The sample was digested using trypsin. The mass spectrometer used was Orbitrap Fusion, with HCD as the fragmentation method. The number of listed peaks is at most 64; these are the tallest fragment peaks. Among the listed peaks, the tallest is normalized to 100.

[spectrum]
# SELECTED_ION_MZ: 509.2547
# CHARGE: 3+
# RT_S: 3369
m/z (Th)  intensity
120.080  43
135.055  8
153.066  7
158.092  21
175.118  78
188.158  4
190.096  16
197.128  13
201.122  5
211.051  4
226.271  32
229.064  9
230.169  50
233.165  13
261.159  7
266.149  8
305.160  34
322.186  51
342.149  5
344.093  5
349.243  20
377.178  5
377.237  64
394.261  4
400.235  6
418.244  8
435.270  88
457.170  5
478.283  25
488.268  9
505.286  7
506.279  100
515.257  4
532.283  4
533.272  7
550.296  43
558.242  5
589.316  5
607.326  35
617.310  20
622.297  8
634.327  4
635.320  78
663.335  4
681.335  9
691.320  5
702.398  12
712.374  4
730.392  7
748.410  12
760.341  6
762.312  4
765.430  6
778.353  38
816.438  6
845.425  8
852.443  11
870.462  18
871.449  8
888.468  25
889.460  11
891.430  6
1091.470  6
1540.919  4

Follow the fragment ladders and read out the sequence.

For precursor m/z 509.2547 and charge 3+: neutral mass 1524.742 Da.

For the y series, read from the C-terminus and start from water plus a proton (19.018):
y1 175.118: +156.100 = R
y2 322.186: +147.068 = F
y3 435.270: +113.084 = L/I
y4 550.296: +115.026 = D
y5 681.335: +131.039 = M
y6 778.353: +97.018 = N(-17.03)
y7 891.430: +113.077 = L/I
MH+ exceeds the last y ion by 634.32, corresponding to an unread stretch

Reading the b ions from the N-terminus, with a proton (1.007) as the start:
b1 377.237: +376.230 = F with the terminal +229.16
b2 506.279: +129.042 = E
b3 635.320: +129.041 = E
b4 748.410: +113.090 = L/I
b5 845.425: +97.015 = N(-17.03)

With a calculated mass of 1524.749 Da, (tmt)-FEELN(-nh3)MDLFR is the matched peptide. Caveat: nothing in these steps tells L from I.

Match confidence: highly likely
Annotation: immonium F = 120.080, y1-17 = 158.092, y1 = 175.118, N(-nh3)M internal = 229.064, cleaved tag = 230.169, LF-28 internal = 233.165, LF internal = 261.159, y2-17 = 305.160, y2 = 322.186, LN(-nh3)M internal = 342.149, a1 = 349.243, b1 = 377.237, y3-17 = 418.244, y3 = 435.270, LN(-nh3)MD internal = 457.170, a2 = 478.283, b2-18 = 488.268, b2 = 506.279, y4-18 = 532.283, y4-17 = 533.272, y4 = 550.296, a3 = 607.326, b3-18 = 617.310, b3 = 635.320, y5 = 681.335, b4-18 = 730.392, b4 = 748.410, y6-18 = 760.341, y6 = 778.353, b5 = 845.425, y7 = 891.430